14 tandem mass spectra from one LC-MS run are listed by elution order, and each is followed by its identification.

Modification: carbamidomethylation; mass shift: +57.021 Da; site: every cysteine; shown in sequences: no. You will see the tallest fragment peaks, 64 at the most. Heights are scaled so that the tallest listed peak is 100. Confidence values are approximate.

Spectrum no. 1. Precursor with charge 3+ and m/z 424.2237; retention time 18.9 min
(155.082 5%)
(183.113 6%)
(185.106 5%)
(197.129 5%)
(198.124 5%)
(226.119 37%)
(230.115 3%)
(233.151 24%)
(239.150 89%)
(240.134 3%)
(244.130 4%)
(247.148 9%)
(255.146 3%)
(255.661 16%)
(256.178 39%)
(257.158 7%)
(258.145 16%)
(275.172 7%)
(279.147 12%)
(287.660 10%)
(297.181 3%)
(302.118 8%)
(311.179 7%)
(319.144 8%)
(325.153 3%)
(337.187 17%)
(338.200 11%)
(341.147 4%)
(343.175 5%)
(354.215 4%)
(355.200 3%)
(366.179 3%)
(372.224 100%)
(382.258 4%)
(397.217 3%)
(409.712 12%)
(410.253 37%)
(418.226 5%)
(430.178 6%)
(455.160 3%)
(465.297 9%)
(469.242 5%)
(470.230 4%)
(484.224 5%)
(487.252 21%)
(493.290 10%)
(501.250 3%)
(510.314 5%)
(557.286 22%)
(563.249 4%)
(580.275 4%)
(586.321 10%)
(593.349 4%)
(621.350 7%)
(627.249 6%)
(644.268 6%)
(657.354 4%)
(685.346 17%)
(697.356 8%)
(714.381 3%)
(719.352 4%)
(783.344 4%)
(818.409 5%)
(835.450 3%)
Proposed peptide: VRPGM[Oxidation]QVDPQK (confidence 0.99)
Error: -0.5 ppm
Matched intensity: 70%
Cleavages seen: 7 of 10
Measured neutral mass: 1269.649 Da
Fragment assignments: 155.082 = int PG, 198.124 = int PQ-CO, 226.119 = int PQ, 239.150 = b2-NH3, 244.130 = y4 2+, 256.178 = b2, 258.145 = y2-NH3, 275.172 = y2, 279.147 = b5 2+, 302.118 = int PGM[Oxidation], 341.147 = int DPQ, 343.175 = b6 2+, 354.215 = y3-H2O, 355.200 = y3-NH3, 372.224 = y3, 382.258 = a4, 410.253 = b4, 418.226 = p-H2O 3+, 430.178 = int PGM[Oxidation]Q, 469.242 = y4-H2O, 470.230 = y4-NH3, 487.252 = y4, 493.290 = b5-CH4SO, 557.286 = b5, 586.321 = y5, 621.350 = b6-CH4SO, 644.268 = int PGM[Oxidation]QVD, 657.354 = a6, 685.346 = b6, 697.356 = y6-NH3, 714.381 = y6

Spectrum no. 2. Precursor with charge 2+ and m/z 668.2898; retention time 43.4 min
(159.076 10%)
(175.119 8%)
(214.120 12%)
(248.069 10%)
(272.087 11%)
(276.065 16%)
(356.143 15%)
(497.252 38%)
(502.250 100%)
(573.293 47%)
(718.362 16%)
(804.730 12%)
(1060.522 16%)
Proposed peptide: DCSSAELAPEEK (confidence 0.90)
Error: -0.7 ppm
Matched intensity: 69%
Cleavages seen: 3 of 11
Measured neutral mass: 1334.565 Da
Fragment assignments: 159.076 = int SA, 248.069 = a2, 276.065 = b2, 356.143 = int PEE, 502.250 = y4, 573.293 = y5, 1060.522 = y10

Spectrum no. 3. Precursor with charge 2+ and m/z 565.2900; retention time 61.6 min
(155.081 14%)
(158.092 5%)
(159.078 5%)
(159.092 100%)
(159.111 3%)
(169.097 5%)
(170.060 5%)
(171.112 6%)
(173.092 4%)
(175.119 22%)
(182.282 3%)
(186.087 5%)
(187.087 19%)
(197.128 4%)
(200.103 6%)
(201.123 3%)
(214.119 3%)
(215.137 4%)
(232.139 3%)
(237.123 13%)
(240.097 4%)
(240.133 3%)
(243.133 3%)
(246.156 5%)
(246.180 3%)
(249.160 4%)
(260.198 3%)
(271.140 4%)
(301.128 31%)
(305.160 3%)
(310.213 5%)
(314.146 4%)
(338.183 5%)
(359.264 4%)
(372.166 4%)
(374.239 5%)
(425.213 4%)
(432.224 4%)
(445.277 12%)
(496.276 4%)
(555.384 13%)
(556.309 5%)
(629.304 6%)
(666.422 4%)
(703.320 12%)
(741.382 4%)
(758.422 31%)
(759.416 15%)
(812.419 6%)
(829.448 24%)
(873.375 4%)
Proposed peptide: GGWAGQQANLK (confidence 0.99)
Error: -1.9 ppm
Matched intensity: 52%
Cleavages seen: 5 of 10
Measured neutral mass: 1128.565 Da
Fragment assignments: 158.092 = int GQ-CO, 159.092 = immonium W, 186.087 = int GQ, 200.103 = int QA, 260.198 = y2, 301.128 = b3, 314.146 = int GQQ, 372.166 = b4, 374.239 = y3, 445.277 = y4, 556.309 = y5-NH3, 741.382 = y7-NH3, 758.422 = y7, 812.419 = y8-NH3, 829.448 = y8

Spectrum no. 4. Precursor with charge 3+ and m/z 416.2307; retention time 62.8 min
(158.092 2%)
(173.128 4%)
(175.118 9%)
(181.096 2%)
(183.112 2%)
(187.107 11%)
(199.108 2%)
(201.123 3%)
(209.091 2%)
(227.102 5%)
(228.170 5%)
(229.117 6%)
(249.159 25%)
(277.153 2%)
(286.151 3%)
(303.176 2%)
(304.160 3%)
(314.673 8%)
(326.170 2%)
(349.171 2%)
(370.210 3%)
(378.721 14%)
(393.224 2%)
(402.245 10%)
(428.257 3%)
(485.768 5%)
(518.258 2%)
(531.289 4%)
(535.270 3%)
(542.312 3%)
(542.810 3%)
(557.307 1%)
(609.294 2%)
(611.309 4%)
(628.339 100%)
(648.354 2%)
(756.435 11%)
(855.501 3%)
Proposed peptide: YLDVKPEVQR (confidence 0.99)
Error: -1.2 ppm
Matched intensity: 87%
Cleavages seen: 9 of 9
Measured neutral mass: 1245.670 Da
Fragment assignments: 158.092 = y1-NH3, 175.118 = y1, 199.108 = int PE-CO, 201.123 = int LD-CO, 209.091 = int PE-H2O, 227.102 = int PE, 228.170 = int VK, 229.117 = int LD, 249.159 = a2, 277.153 = b2, 286.151 = y2-NH3, 303.176 = y2, 314.673 = y5 2+, 326.170 = int PEV, 370.210 = y6-NH3 2+, 378.721 = y6 2+, 402.245 = y3, 428.257 = y7 2+, 485.768 = y8 2+, 531.289 = y4, 542.312 = y9 2+, 542.810 = y9 2+ isotope, 611.309 = y5-NH3, 628.339 = y5, 756.435 = y6, 855.501 = y7

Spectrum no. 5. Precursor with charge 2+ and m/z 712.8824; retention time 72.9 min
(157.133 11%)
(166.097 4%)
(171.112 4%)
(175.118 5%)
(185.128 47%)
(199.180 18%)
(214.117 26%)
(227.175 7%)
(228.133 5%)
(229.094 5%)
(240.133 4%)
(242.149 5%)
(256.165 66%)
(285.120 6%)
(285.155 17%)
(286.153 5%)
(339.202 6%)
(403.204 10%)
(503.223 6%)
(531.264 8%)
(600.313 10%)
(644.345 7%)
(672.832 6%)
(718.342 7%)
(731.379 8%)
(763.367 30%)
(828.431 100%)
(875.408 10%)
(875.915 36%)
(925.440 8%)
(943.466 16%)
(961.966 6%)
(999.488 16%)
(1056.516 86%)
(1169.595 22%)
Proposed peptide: IAALGGNPSLQGGNR (confidence 0.99)
Error: -2.1 ppm
Matched intensity: 65%
Cleavages seen: 10 of 14
Measured neutral mass: 1423.750 Da
Fragment assignments: 157.133 = a2, 171.112 = int LG, 175.118 = y1, 185.128 = b2, 228.133 = int LGG, 229.094 = int GGN, 242.149 = int LQ, 256.165 = b3, 403.204 = y4, 531.264 = y5, 644.345 = y6, 731.379 = y7, 828.431 = y8, 925.440 = y9-NH3, 999.488 = y10, 1056.516 = y11, 1169.595 = y12

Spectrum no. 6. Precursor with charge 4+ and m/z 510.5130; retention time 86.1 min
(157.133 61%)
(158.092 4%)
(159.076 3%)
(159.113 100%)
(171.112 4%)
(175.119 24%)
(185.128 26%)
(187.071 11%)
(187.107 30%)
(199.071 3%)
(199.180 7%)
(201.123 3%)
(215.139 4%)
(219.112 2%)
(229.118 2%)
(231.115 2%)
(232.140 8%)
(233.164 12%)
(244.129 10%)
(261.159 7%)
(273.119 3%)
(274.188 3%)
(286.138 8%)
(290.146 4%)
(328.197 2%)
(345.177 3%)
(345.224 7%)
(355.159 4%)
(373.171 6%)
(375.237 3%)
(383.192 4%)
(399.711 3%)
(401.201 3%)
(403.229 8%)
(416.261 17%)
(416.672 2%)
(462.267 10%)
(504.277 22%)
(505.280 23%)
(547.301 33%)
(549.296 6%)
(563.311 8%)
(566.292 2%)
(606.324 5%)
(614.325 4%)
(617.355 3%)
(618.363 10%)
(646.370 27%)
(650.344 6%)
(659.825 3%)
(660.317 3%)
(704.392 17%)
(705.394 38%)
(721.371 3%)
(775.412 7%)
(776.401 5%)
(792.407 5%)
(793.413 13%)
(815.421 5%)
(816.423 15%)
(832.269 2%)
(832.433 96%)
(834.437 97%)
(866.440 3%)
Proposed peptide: IFILHADHEQNASTSTVR (confidence 0.90)
Error: -0.2 ppm
Matched intensity: 10%
Cleavages seen: 8 of 17
Measured neutral mass: 2038.023 Da
Fragment assignments: 158.092 = y1-NH3, 175.119 = y1, 233.164 = a2, 261.159 = b2, 274.188 = y2, 375.237 = y3, 462.267 = y4, 563.311 = y5, 650.344 = y6, 659.825 = b11 2+, 721.371 = y7
Probable co-eluting peptide: AIESITLDR [z=2] - 185.128 = b2, 290.146 = y2, 401.201 = b4, 403.229 = y3, 504.277 = y4, 617.355 = y5, 704.392 = y6

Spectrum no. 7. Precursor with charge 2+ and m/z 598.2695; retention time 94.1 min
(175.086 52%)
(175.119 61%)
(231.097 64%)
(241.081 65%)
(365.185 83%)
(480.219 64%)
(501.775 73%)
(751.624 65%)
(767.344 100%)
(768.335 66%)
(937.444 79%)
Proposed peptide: EEAVTWDSMK (confidence 0.90)
Error: +1.5 ppm
Matched intensity: 59%
Cleavages seen: 4 of 9
Measured neutral mass: 1194.524 Da
Fragment assignments: 231.097 = a2, 241.081 = b2-H2O, 365.185 = y3, 480.219 = y4, 767.344 = y6, 937.444 = y8

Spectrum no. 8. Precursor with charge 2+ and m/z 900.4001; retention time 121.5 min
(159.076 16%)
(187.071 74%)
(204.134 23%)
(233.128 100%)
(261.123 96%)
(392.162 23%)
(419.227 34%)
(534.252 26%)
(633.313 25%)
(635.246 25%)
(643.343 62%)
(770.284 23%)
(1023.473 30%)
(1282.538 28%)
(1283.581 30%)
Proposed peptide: DAAPYMQDFQVDTNGK (confidence 0.90)
Error: +1.4 ppm
Matched intensity: 45%
Cleavages seen: 6 of 15
Measured neutral mass: 1798.786 Da
Fragment assignments: 159.076 = a2, 187.071 = b2, 204.134 = y2, 392.162 = int PYM, 419.227 = y4, 534.252 = y5, 633.313 = y6, 635.246 = int PYMQD, 1023.473 = y9

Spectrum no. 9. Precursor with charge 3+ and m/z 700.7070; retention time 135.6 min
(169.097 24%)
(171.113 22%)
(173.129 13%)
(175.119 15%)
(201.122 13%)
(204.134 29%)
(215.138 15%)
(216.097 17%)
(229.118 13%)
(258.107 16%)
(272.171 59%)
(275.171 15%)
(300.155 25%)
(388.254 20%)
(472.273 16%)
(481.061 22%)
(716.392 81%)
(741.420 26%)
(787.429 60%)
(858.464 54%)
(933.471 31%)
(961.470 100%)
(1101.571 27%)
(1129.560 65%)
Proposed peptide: ASEVRPASYPALAAGAEALAGK (confidence 0.90)
Error: -0.9 ppm
Matched intensity: 70%
Cleavages seen: 8 of 21
Measured neutral mass: 2099.099 Da
Fragment assignments: 169.097 = int PA, 201.122 = int EV-CO, 204.134 = y2, 229.118 = int EV, 258.107 = int GAE, 275.171 = y3, 388.254 = y4, 716.392 = y8, 787.429 = y9, 858.464 = y10, 933.471 = a9, 961.470 = b9, 1101.571 = a11, 1129.560 = b11

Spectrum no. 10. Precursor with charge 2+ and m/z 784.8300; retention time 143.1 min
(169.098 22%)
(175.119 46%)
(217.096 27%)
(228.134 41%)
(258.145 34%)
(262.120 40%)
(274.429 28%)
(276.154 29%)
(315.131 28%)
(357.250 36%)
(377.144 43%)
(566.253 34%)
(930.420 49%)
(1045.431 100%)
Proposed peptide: FNDFDGSFTFDEK (confidence 0.90)
Error: -0.8 ppm
Matched intensity: 53%
Cleavages seen: 5 of 12
Measured neutral mass: 1567.645 Da
Fragment assignments: 258.145 = y2-H2O, 262.120 = b2, 276.154 = y2, 377.144 = b3, 930.420 = y8, 1045.431 = y9

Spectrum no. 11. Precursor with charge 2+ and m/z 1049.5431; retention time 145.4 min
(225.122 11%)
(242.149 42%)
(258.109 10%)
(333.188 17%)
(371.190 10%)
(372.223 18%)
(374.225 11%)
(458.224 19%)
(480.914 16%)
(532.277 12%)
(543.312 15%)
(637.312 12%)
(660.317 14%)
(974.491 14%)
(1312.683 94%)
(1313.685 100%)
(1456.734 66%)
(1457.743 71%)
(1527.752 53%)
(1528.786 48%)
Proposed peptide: LQESLAGSPQLLEEAAQASR (confidence 0.90)
Error: +0.7 ppm
Matched intensity: 80%
Cleavages seen: 9 of 19
Measured neutral mass: 2097.072 Da
Fragment assignments: 225.122 = b2-NH3, 242.149 = b2, 258.109 = int QE, 333.188 = y3, 371.190 = b3, 458.224 = b4, 532.277 = y5, 974.491 = y9, 1312.683 = y12, 1313.685 = y12 isotope, 1456.734 = y14, 1457.743 = y14 isotope, 1527.752 = y15

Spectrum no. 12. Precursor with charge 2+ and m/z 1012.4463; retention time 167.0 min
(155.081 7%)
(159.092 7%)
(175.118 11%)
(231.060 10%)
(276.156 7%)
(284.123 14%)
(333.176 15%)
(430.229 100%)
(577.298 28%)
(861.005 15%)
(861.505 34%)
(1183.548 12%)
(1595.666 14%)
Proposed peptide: DDENWLCHTLYFPGEK (confidence 0.90)
Error: -0.1 ppm
Matched intensity: 69%
Cleavages seen: 5 of 15
Measured neutral mass: 2022.878 Da
Fragment assignments: 155.081 = int PG, 159.092 = immonium W, 231.060 = b2, 276.156 = y2, 284.123 = int PGE, 333.176 = y3, 430.229 = y4, 577.298 = y5

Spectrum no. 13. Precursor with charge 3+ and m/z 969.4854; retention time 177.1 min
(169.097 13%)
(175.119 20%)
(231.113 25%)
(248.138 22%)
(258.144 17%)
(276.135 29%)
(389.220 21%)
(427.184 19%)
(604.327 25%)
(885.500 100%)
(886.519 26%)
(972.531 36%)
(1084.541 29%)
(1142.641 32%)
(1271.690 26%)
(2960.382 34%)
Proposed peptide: QFLSMMEKPDVDTIEGLSPAISIEQK (confidence 0.90)
Error: -3.8 ppm
Matched intensity: 72%
Cleavages seen: 7 of 25
Measured neutral mass: 2905.434 Da
Fragment assignments: 169.097 = int PA, 248.138 = a2, 258.144 = y2-NH3, 276.135 = b2, 389.220 = b3, 427.184 = int PDVD, 604.327 = y5, 885.500 = y8, 972.531 = y9, 1142.641 = y11, 1271.690 = y12

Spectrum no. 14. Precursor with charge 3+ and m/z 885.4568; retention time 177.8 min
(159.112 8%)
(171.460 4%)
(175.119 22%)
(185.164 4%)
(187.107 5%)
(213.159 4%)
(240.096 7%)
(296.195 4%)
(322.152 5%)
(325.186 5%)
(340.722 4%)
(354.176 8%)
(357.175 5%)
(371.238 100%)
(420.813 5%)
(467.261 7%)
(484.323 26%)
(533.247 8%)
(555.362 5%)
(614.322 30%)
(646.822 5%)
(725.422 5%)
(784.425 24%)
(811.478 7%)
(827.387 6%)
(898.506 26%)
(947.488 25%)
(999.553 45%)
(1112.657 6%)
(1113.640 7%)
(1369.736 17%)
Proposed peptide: SVAGGLAESDDALVEQLTSQQALPVR (confidence 0.90)
Error: -2.8 ppm
Matched intensity: 65%
Cleavages seen: 9 of 25
Measured neutral mass: 2653.349 Da
Fragment assignments: 159.112 = a2, 175.119 = y1, 185.164 = int LV-CO, 187.107 = b2, 213.159 = int LV, 354.176 = b5-H2O, 357.175 = int VEQ, 371.238 = y3, 467.261 = b6-H2O, 484.323 = y4, 555.362 = y5, 811.478 = y7, 898.506 = y8, 999.553 = y9, 1369.736 = y12

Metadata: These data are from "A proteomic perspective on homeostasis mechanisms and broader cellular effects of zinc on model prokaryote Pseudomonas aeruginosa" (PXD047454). Origin (species): Pseudomonas aeruginosa PAO1. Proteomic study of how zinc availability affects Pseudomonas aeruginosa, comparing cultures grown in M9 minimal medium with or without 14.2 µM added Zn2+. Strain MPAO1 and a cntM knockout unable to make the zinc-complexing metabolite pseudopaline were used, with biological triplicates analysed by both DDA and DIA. Conditions of this sample: material: cells; medium: M9 minimal medium; time: 16 h (mid-log phase). The digestion used trypsin. The instrument was Q Exactive.